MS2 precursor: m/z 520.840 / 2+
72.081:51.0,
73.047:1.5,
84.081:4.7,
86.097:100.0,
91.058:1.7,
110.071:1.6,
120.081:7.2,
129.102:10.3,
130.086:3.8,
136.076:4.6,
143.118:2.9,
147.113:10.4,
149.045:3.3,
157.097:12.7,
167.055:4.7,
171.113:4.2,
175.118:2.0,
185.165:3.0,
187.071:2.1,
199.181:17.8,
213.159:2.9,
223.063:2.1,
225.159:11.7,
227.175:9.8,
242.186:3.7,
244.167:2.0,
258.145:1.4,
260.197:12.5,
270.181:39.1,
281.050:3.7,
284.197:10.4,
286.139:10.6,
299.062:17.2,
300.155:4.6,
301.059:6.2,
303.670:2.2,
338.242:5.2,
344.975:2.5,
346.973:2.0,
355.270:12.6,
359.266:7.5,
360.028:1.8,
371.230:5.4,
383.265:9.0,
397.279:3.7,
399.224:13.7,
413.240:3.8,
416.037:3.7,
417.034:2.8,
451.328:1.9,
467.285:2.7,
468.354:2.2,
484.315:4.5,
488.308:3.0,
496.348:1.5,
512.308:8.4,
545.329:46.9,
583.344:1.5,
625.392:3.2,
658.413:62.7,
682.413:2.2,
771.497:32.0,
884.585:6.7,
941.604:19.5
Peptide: VGLLLGEVIK
Probability correct: 0.99
Modified residues: none
Theoretical neutral mass: 1039.6641 Da
Matched intensity: 82%
Bond coverage: 9 of 9
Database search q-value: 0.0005
Measured neutral mass: 1039.665 Da
Residues the ladder does not order: none
Ions assigned: 86.097: Imm-L/I; 658.413: y6; 72.081: Imm-V; 545.329: y5; 270.181: b3; 771.497: y7; 941.604: y9; 199.181: LL-CO internal; 399.224: LGEV internal; 157.097: b2; 355.270: a4; 260.197: y2; 286.139: GEV internal; 147.113: y1; 284.197: GLL internal; 129.102: a2; 227.175: LL internal; 383.265: b4; 359.266: y3; 884.585: y8; 84.081: Imm-K-NH3; 300.155: LGE internal; 171.113: GL internal; 413.240: LLGE internal; 130.086: y1-NH3; 242.186: a3; 397.279: GLLL internal; 185.165: VI-CO internal; 488.308: y4; 143.118: GL-CO internal; 213.159: VI internal; 468.354: a5; 682.413: b7; 187.071: GE internal; 496.348: b5

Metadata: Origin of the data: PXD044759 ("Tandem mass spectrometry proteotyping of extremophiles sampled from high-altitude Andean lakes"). The protease used was trypsin. The measurements were made on Q Exactive HF.